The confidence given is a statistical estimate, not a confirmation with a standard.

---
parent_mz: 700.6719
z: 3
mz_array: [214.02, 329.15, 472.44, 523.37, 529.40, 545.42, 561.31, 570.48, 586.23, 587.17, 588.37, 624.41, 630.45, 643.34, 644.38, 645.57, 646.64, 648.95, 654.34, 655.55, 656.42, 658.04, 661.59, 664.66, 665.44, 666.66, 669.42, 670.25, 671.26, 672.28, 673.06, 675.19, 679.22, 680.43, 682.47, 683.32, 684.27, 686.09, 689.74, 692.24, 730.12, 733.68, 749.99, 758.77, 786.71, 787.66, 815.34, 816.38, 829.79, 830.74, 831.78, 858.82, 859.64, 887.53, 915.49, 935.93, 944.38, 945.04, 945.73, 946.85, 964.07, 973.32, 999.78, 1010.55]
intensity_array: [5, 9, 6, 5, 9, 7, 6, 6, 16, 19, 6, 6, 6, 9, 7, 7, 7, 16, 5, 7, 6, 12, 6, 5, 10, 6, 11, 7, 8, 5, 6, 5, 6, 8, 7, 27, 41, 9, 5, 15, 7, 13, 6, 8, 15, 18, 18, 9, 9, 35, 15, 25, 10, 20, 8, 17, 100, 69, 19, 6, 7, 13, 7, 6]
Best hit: [Carbamidomethyl]-GVDLSGNDFKGGYFPENVK (35%)
Neutral mass: 2098.994 Da
Peak labels:
b2	214.02
b3	329.15
b5	529.40
y5 or b6	586.23
y11++	643.34
b7-NH3	683.32
b13++	684.27
y14++	786.71
b8	815.34
b8 isotope	816.38
y15++	829.79
y17++	944.38
y9	1010.55

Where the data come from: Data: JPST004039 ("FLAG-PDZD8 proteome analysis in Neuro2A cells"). The sample comes from Mus musculus. Sample details: strain: Neuro2A; material: cells; extract: anti-FLAG immunoprecipitate. Cleavage enzyme: trypsin. Which instrument? LTQ Orbitrap. Fragment masses are of low resolution, good to about 0.5 m/z.